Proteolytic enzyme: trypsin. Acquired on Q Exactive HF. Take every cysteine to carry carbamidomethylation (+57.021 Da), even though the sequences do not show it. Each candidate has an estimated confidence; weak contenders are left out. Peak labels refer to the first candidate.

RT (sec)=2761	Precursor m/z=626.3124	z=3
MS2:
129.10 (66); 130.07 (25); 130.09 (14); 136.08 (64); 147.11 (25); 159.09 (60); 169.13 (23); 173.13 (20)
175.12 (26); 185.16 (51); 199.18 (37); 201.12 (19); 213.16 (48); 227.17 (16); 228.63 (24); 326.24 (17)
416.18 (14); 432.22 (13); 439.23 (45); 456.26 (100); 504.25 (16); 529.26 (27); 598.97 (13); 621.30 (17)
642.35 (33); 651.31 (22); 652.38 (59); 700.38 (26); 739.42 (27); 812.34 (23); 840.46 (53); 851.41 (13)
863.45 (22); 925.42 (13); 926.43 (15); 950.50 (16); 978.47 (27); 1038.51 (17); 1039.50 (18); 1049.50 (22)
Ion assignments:
y(1) +K: 147.11
y(6): 700.38
y(7) +Y: 863.45
y(7)^2: 432.22
y(8) +D: 978.47
y(9) +A: 1049.50
b(4): 416.18
b(5) +L: 529.26
b(6) +I: 642.35
y(1)-H2O: 129.10
y(1)-NH3: 130.09
imm. Y: 136.08
imm. W: 159.09
Match: DGKDLIWADYGPHYVK - near certain, 99%
Modified residues: none; Molecular formula: C88H125N21O25; Monoisotopic mass: 1875.9155 Da; Mass error: -0.1 ppm; Intensity explained: 35%; Cleavages seen: 8 of 15; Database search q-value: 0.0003; Measured neutral mass: 1875.915 Da; Residues whose order the peaks leave open: D1-D4, G11-V15